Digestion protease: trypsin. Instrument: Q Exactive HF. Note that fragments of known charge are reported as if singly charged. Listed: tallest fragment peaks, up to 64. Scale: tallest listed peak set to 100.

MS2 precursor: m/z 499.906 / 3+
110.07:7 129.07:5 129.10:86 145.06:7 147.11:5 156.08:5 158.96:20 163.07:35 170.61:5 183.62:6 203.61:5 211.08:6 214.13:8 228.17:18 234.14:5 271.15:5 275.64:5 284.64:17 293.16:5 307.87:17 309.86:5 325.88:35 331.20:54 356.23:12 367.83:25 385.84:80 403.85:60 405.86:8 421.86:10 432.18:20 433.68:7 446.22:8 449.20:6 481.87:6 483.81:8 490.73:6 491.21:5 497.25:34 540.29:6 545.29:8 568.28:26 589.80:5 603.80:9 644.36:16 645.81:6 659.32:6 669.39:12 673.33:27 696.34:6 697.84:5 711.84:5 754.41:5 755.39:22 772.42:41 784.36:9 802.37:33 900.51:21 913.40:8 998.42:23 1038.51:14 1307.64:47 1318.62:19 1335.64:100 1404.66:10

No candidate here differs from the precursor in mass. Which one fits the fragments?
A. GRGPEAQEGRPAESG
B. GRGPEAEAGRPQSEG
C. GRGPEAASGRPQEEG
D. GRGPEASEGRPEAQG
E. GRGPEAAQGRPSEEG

Select A (GRGPEAQEGRPAESG). In terms of matched b and y ions, the counts are 13 for A, 8 for B, 6 for C, 7 for D and 6 for E.

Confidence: very strong, 99%
Ion assignments:
ion	m/z
y2-H2O	145.06
y2	163.07
b2	214.13
b3	271.15
b6-H2O^2	275.64
b6^2	284.64
b5	497.25
a6	540.29
b6	568.28
b12^2	603.80
b13-H2O^2	659.32
y7	673.33
b7	696.34
b14^2	711.84
y8-H2O	784.36
y8	802.37
y9-NH3	913.40
b10	1038.51
a13	1307.64
b13-NH3	1318.62
b13	1335.64
b14-H2O	1404.66